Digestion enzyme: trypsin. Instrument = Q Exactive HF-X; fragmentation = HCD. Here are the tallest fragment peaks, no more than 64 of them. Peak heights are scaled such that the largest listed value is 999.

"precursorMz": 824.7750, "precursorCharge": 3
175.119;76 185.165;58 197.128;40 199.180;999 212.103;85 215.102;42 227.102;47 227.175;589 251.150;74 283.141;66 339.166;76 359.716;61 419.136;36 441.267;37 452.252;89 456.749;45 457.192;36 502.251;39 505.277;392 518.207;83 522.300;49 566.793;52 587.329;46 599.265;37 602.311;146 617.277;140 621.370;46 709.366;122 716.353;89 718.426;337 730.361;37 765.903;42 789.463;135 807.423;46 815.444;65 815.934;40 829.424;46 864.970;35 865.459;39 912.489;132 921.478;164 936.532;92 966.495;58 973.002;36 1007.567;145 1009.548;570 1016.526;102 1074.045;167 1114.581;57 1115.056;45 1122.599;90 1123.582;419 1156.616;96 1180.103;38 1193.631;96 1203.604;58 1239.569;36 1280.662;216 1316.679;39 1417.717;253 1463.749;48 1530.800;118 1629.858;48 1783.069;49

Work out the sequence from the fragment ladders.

The precursor at m/z 824.7750, charge 3+, has a neutral mass of 2471.303 Da.

Starting from water plus a proton (19.018), the y series reads from the C-terminus:
y1 175.119: +156.101 = R
y 522.300: +347.181 = an open gap
y 621.370: +99.070 = V
y 718.426: +97.056 = P
y 789.463: +71.037 = A
y 936.532: +147.069 = F
y 1007.567: +71.035 = A
y 1122.599: +115.032 = D
y 1193.631: +71.032 = A
y 1280.662: +87.031 = S
y 1417.717: +137.055 = H
y 1530.800: +113.083 = L/I
y 1629.858: +99.058 = V
End of the y ladder to MH+: 842.45 = an open gap

b series from the N-terminal end, starting value H+ (1.007):
b2 227.175: +226.168 = a mass that would fit L/I + L/I
b4 441.267: +214.092 = a gap that fits D + V (order open)

Between the cleavages of b 441.267 and y 1629.858, by the precursor mass: 402.19 = an open gap

Partial sequence: [226.168 Da][214.092 Da][402.19 Da]VLHSADAFAPV[347.181 Da]R. Mass does not tell L from I, so L stands for either.

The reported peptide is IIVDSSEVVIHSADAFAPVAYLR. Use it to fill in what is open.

226.168 Da is II, whose residues add up to 226.168.
214.092 Da is VD, whose residues add up to 214.095.
402.19 Da is SSEV, whose residues add up to 402.175.
347.181 Da is AYL, whose residues add up to 347.185.
Calculated mass 2471.306 Da; observed 2471.303 Da.

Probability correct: 0.99
Fragment ions: [(175.12, "y1"), (522.30, "y4"), (621.37, "y5"), (718.43, "y6"), (359.72, "y6^2"), (789.46, "y7"), (936.53, "y8"), (1007.57, "y9"), (1122.60, "y10"), (1193.63, "y11"), (1280.66, "y12"), (1417.72, "y13"), (709.37, "y13^2"), (1530.80, "y14"), (765.90, "y14^2"), (1629.86, "y15"), (815.44, "y15^2"), (864.97, "y16^2"), (973.00, "y18^2"), (1016.53, "y19^2"), (1074.05, "y20^2"), (1123.58, "y21^2"), (1180.10, "y22^2"), (227.18, "b2"), (441.27, "b4"), (505.28, "y4-NH3"), (1114.58, "y21-H2O^2"), (1115.06, "y21-NH3^2"), (199.18, "a2"), (197.13, "int(PV)"), (215.10, "int(VD)"), (251.15, "int(IH)")]